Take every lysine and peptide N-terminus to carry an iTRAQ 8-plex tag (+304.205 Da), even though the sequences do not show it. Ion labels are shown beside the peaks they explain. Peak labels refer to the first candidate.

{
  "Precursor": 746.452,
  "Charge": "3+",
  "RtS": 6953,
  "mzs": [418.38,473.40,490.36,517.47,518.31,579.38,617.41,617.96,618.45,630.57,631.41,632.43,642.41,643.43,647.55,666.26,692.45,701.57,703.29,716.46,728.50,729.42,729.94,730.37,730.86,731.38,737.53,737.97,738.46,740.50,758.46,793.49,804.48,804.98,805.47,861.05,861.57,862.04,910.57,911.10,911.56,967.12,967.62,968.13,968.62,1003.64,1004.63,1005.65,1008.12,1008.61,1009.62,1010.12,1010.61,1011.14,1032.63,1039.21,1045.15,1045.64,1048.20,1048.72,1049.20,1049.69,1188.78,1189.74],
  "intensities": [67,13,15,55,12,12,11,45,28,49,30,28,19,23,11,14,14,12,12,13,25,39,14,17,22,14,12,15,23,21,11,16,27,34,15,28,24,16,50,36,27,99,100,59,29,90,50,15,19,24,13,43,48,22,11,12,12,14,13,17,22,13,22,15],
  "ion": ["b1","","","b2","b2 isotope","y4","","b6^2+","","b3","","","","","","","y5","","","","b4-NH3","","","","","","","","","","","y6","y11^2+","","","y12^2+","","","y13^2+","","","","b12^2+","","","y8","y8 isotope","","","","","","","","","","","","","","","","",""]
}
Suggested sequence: LVIN[+0.9840]GKPITIFQER [probable, 95%]
Modified residues: deamidation on N4 | Explained intensity: 37% | Bonds covered: 8 of 13 | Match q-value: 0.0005

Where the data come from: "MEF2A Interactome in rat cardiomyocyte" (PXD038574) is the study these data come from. Taxon: Rattus norvegicus. The peptides come from proteins digested with trypsin. Spectra from Orbitrap Fusion, fragmentation method CID. MS2 resolution: low (0.5 m/z tolerance).